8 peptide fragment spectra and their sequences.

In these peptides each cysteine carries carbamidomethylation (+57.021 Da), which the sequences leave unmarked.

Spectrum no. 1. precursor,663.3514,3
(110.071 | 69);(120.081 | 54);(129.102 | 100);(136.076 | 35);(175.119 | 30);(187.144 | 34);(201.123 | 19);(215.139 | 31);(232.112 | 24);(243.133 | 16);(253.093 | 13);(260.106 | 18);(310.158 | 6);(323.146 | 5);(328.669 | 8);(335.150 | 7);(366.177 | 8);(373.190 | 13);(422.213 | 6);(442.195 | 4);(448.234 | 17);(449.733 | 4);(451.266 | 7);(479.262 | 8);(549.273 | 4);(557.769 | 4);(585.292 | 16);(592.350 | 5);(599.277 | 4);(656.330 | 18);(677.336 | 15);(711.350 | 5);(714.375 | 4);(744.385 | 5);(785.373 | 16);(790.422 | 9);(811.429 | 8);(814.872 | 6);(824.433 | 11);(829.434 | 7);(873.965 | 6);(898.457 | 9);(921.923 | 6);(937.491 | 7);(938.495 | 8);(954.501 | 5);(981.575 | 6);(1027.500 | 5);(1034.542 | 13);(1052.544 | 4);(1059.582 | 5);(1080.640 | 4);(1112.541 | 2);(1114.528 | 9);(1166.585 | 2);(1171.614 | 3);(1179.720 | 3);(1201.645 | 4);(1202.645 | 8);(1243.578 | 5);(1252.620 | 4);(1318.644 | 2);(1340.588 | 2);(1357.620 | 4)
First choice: LEVEKAFHPFIAGPYNR
Posterior probability: 0.99
Alternatives: nothing close
Formula: C94H138N24O24 | Theoretical neutral mass: 1987.0316 Da | Precursor error: +0.4 ppm | Explained intensity: 39% | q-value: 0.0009 | Species: Homo sapiens
Peaks accounted for: 110.071 [immonium H]; 120.081 [immonium F]; 136.076 [immonium Y]; 215.139 [a2]; 175.119 [y1]; 243.133 [b2]; 677.336 [y6]; 1034.542 [y9]; 898.457 [b16-H2O(2+)]; 790.422 [y7]; 938.495 [y8 isotope]; 937.491 [y8]; 954.501 [b8]; 549.273 [y4]; 1171.614 [y10]; 1318.644 [y11]

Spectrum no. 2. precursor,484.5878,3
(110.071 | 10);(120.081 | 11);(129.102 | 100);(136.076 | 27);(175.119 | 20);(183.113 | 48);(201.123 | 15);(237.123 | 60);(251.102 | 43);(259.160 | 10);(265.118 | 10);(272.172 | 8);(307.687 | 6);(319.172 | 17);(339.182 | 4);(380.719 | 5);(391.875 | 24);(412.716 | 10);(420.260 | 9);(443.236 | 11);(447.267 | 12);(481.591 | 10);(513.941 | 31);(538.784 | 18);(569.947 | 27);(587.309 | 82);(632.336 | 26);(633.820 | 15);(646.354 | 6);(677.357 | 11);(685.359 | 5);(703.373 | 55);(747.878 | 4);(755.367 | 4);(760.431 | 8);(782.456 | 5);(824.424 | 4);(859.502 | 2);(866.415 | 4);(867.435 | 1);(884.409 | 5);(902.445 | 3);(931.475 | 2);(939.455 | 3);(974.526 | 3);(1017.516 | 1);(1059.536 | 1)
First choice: GKYEDVKAGETVR
Posterior probability: 0.90
Alternatives: nothing close
Formula: C62H102N18O22 | Theoretical neutral mass: 1450.7416 Da | Precursor error: -0.0 ppm | Explained intensity: 13% | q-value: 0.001 | Species: Homo sapiens
Peaks accounted for: 136.076 [immonium Y]; 632.336 [y6]; 175.119 [y1]; 633.820 [y11(2+)]; 760.431 [y7]; 380.719 [y7(2+)]; 974.526 [y9]; 859.502 [y8]

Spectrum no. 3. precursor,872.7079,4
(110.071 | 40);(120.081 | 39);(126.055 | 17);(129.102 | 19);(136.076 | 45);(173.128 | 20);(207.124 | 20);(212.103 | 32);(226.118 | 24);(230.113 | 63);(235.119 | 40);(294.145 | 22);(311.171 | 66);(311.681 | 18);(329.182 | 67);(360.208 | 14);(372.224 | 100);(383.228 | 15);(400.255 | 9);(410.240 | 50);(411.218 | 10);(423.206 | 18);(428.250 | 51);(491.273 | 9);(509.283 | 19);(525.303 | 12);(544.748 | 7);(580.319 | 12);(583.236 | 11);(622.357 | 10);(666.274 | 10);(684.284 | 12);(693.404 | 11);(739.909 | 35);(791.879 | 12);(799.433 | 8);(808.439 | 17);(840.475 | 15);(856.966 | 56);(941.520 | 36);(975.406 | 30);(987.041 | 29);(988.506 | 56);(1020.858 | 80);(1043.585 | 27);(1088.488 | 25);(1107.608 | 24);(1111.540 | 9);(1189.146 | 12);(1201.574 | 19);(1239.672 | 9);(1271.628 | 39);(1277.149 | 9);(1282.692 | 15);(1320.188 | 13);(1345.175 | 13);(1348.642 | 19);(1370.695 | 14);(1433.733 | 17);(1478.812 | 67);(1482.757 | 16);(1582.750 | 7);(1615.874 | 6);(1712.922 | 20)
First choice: QTVVPPPMCTYQLLFPHPVNQVTFLAHPQK
Posterior probability: 0.99
Alternatives: nothing close
Formula: C162H247N41O41S2 | Theoretical neutral mass: 3486.7945 Da | Precursor error: +2.3 ppm | Explained intensity: 79% | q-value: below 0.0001 | Species: Homo sapiens
Peaks accounted for: 372.224 [y3]; 1020.858 [y26(3+)]; 329.182 [b3]; 1478.812 [y13]; 311.171 [b3-H2O]; 230.113 [b2]; 856.966 [y15(2+)]; 988.506 [y25(3+)]; 428.250 [b4]; 410.240 [b4-H2O]; 136.076 [immonium Y]; 235.119 [internal PH]; 110.071 [immonium H]; 120.081 [immonium F]; 941.520 [y8]; 739.909 [y13(2+)]; 212.103 [b2-H2O]; 987.041 [y17(2+)]; 1043.585 [y18(2+)]; 1107.608 [y19(2+)]; 226.118 [internal PQ]; 207.124 [internal PH-CO]; 1712.922 [y15]; 129.102 [y1-H2O]; 509.283 [y4]; 423.206 [internal PPPM]; 808.439 [y14(2+)]; 1433.733 [y24(2+)]; 1282.692 [y11]; 840.475 [y7]; 1189.146 [y20(2+)]; 525.303 [b5]; 580.319 [y5]; 684.284 [internal PPPMCT]; 693.404 [y6]; 583.236 [internal PPPMC]; 622.357 [b6]; 400.255 [a4]; 491.273 [y4-H2O]; 1239.672 [y21(2+)]; 799.433 [y14-H2O(2+)]; 1615.874 [y14]

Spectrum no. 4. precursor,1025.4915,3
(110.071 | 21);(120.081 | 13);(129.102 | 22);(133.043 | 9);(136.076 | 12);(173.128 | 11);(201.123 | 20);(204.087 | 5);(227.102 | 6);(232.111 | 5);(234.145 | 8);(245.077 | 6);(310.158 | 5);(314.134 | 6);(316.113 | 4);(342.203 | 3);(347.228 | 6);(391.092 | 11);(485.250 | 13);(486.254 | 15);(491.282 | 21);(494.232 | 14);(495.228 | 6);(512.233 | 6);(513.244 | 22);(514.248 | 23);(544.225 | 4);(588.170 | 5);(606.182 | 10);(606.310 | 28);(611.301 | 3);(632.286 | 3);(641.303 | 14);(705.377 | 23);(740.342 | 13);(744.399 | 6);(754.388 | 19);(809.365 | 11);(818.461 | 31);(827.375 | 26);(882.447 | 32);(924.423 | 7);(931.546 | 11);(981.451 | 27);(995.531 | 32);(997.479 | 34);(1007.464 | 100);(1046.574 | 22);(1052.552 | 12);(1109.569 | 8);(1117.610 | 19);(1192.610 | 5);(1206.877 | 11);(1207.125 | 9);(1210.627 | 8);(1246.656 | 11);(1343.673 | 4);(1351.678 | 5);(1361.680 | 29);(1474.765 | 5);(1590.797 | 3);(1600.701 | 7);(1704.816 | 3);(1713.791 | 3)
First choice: GGELHFLQIGGTCDDIDEADILVDGSLSK
Posterior probability: 0.99
Alternatives: nothing close
Formula: C131H208N34O49S | Theoretical neutral mass: 3073.4550 Da | Precursor error: -0.8 ppm | Explained intensity: 56% | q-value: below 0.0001 | Species: Homo sapiens
Peaks accounted for: 882.447 [b8]; 995.531 [b9]; 818.461 [y8]; 1361.680 [y13]; 606.310 [y6]; 705.377 [y7]; 1046.574 [y10]; 129.102 [y1-H2O]; 491.282 [y5]; 110.071 [immonium H]; 201.123 [internal SL]; 754.388 [b7]; 1117.610 [y11]; 494.232 [b5]; 641.303 [b6]; 120.081 [immonium F]; 1052.552 [b10]; 931.546 [y9]; 1246.656 [y12]; 391.092 [internal CDD]; 173.128 [internal SL-CO]; 133.043 [immonium C(cam)]; 1109.569 [b11]; 234.145 [y2]; 1210.627 [b12]; 924.423 [y17-NH3(2+)]; 1600.701 [b15]; 245.077 [internal DE]; 347.228 [y3]; 1192.610 [b12-H2O]; 1474.765 [y14]; 316.113 [internal DEA]; 1343.673 [y13-H2O]; 342.203 [internal DIL]; 1713.791 [b16]; 1704.816 [y16]

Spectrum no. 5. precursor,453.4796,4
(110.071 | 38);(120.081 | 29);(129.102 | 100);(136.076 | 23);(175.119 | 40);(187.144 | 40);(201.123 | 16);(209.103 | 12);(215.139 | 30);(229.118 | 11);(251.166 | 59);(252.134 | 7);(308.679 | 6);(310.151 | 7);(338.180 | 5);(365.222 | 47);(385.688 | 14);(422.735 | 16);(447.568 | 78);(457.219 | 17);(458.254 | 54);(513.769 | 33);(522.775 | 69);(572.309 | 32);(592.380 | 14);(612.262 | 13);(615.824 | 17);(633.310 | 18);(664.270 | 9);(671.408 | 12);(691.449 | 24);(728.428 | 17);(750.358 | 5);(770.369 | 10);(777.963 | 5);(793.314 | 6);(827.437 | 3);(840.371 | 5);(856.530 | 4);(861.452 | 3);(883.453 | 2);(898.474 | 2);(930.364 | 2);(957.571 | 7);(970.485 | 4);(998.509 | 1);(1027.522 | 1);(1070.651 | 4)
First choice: HATFVDGLSIHHSFSR
Posterior probability: 0.99
Alternatives: nothing close
Formula: C81H119N25O23 | Theoretical neutral mass: 1809.8911 Da | Precursor error: -1.0 ppm | Explained intensity: 20% | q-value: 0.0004 | Species: Homo sapiens
Peaks accounted for: 175.119 [y1]; 110.071 [immonium H]; 120.081 [immonium F]; 633.310 [y5]; 457.219 [b4]; 385.688 [y6(2+)]; 209.103 [b2]; 770.369 [y6]; 310.151 [b3]; 970.485 [y8]; 883.453 [y7]

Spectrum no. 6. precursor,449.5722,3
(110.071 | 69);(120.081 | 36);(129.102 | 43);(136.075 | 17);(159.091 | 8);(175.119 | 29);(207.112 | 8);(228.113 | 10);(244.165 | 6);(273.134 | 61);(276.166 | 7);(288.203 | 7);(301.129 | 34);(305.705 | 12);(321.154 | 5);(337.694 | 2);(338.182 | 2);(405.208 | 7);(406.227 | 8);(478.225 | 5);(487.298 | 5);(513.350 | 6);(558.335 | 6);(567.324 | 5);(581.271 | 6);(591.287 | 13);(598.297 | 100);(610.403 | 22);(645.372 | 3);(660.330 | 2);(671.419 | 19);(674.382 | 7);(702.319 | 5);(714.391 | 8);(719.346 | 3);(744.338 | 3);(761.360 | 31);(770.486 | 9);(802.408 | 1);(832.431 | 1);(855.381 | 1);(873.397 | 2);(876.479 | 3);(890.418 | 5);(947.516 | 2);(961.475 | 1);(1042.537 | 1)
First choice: KEKEIQWETR
Posterior probability: 0.90
Alternatives: nothing close
Formula: C59H95N17O19 | Theoretical neutral mass: 1345.6990 Da | Precursor error: -3.1 ppm | Explained intensity: 12% | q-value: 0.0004 | Species: Homo sapiens
Peaks accounted for: 175.119 [y1]; 591.287 [y4]; 159.091 [immonium W]; 276.166 [y2]; 405.208 [y3]; 702.319 [y5-NH3]; 719.346 [y5]; 832.431 [y6]; 961.475 [y7]

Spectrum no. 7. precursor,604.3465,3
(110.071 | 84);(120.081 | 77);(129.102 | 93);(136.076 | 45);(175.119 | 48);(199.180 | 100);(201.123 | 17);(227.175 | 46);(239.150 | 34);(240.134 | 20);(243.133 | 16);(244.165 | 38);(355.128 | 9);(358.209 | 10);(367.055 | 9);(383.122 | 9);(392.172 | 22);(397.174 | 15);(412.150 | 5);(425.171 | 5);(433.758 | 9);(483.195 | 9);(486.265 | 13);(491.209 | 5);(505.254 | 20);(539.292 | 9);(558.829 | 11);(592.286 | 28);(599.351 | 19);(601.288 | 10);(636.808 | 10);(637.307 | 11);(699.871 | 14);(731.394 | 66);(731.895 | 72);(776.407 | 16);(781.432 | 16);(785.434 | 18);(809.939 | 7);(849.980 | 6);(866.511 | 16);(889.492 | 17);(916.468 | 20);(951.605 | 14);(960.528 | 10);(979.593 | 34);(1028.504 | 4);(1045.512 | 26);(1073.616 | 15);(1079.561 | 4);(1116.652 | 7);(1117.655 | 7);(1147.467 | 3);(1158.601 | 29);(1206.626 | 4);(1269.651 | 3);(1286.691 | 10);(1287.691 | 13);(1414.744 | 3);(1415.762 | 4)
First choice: LLAVQKLEMWLQNPK
Posterior probability: 0.99
Alternatives: nothing close
Formula: C84H139N21O21S | Theoretical neutral mass: 1810.0175 Da | Precursor error: +0.1 ppm | Explained intensity: 34% | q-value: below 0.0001 | Species: Homo sapiens
Peaks accounted for: 199.180 [a2]; 129.102 [y1-H2O]; 227.175 [b2]; 244.165 [y2]; 1158.601 [y9]; 1045.512 [y8]; 916.468 [y7]; 599.351 [y5]; 785.434 [y6]; 486.265 [y4]; 1287.691 [y10 isotope]; 1286.691 [y10]; 358.209 [y3]; 1414.744 [y11]; 1269.651 [y10-NH3]

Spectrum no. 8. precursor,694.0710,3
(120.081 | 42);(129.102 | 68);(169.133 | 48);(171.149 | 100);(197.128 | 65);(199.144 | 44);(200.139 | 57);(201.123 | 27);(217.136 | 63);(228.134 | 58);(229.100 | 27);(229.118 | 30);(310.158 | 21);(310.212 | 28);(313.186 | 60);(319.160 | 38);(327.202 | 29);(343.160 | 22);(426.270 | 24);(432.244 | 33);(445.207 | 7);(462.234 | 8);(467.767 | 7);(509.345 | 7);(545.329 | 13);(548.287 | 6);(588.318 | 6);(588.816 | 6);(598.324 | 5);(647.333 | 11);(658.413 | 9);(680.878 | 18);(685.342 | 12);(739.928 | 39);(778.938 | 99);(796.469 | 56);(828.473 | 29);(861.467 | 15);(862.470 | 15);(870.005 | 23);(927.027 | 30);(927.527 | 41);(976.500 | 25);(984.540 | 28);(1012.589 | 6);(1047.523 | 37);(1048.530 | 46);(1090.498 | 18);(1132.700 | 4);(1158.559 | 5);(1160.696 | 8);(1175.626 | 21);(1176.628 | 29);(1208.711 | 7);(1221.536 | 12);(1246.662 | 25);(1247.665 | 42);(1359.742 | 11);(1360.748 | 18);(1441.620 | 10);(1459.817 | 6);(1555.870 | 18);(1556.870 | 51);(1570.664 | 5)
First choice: VVNIVPVIAKADTLTLEER
Posterior probability: 0.99
Alternatives: nothing close
Formula: C93H162N24O29 | Theoretical neutral mass: 2079.1940 Da | Precursor error: -1.3 ppm | Explained intensity: 32% | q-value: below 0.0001 | Species: Homo sapiens
Peaks accounted for: 171.149 [a2]; 313.186 [b3]; 1048.530 [y9 isotope]; 199.144 [b2]; 1047.523 [y9]; 327.202 [internal VNI]; 1176.628 [y10 isotope]; 310.212 [internal IVP]; 1246.662 [y11]; 976.500 [y8]; 426.270 [b4]; 1175.626 [y10]; 1555.870 [y14]; 1360.748 [y12 isotope]; 862.470 [y7 isotope]; 861.467 [y7]; 1359.742 [y12]; 647.333 [y5]; 509.345 [internal PVIAK]; 588.816 [y10(2+) isotope]; 588.318 [y10(2+)]

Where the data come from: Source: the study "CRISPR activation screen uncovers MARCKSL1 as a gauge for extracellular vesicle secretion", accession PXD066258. Taxonomy: Homo sapiens. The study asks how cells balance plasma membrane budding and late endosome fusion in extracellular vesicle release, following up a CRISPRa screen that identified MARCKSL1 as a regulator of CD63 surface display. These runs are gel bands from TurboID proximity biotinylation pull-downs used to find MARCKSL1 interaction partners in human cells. TurboID streptavidin pull-down gel bands; reduction, alkylation, in-gel trypsin digestion. Digestion of the proteins employed trypsin. Fragmentation by HCD.